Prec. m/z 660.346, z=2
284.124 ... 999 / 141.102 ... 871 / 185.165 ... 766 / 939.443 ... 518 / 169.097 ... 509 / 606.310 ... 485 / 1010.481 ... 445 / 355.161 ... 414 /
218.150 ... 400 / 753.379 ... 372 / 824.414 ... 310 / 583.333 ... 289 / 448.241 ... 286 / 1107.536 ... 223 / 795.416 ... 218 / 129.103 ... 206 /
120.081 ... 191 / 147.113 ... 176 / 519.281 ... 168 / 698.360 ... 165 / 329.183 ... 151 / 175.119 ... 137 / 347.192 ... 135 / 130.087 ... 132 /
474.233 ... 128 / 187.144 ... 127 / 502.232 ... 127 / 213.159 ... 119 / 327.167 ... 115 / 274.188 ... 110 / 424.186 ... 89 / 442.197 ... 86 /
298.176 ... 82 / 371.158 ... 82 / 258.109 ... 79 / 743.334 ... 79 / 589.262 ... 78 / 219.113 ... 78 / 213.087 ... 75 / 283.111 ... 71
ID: LVPADAFSATEAK
Estimated probability: 0.99
Elemental formula: C59H94N14O20
Calculated mass: 1318.6769 Da
Explained intensity: 82%
Bond coverage: 11 of 12
Source protein: Nitroreductase domain-containing protein (PMI0048, B4F2Y4)
Location: 73-85
Residues whose order the peaks leave open: L1-V2
Identified fragments: 120.081 imm. F, 129.103 y1-H2O+, 130.087 y1-NH3+, 141.102 PA-CO internal, 147.113 y1+, 169.097 PA internal, 185.165 a2+, 213.159 b2+, 218.150 y2+, 219.113 AF internal, 258.109 ADA internal, 284.124 PAD internal, 329.183 y3-H2O+, 347.192 y3+, 355.161 PADA internal, 448.241 y4+, 502.232 PADAF internal, 519.281 y5+, 589.262 PADAFS internal, 606.310 y6+, 753.379 y7+, 824.414 y8+, 939.443 y9+, 1010.481 y10+, 1107.536 y11+

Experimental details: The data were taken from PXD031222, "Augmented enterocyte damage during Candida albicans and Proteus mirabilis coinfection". Species in the dataset: Candida albicans and Proteus mirabilis HI4320. Experimental condition: strain: HI4320; medium: KBM cell culture medium; treatment: none (unconditioned medium); time: 5 h. Proteins were proteolysed with trypsin. The mass spectrometer was Q Exactive HF.